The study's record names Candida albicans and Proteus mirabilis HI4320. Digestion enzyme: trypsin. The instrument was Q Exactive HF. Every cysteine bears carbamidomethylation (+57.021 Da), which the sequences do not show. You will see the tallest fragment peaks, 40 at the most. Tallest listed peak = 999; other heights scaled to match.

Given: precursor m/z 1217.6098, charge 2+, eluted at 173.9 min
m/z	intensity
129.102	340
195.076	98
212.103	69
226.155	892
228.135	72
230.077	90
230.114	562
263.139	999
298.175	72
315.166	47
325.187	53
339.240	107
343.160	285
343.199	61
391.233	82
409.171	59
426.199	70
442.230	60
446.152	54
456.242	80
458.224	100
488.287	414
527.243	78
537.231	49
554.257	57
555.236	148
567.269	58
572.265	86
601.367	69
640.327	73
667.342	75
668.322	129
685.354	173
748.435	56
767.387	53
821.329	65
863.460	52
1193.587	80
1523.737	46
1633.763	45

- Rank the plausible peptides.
  TQIDNLVQTLDSGADDFLPKPF 0.99

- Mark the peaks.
  263.139  y2
391.233  y3
488.287  y4
601.367  y5
748.435  y6
863.460  y7
1193.587  y11
230.114  b2
343.199  b3
458.224  b4
572.265  b5
685.354  b6
1633.763  y15-NH3
212.103  b2-H2O
325.187  b3-H2O
554.257  b5-H2O
555.236  b5-NH3
667.342  b6-H2O
668.322  b6-NH3
767.387  b7-NH3
226.155  int. PK
228.135  int. NL
230.077  int. DN
339.240  int. LPK
343.160  int. IDN
442.230  int. DNLV
456.242  int. IDNL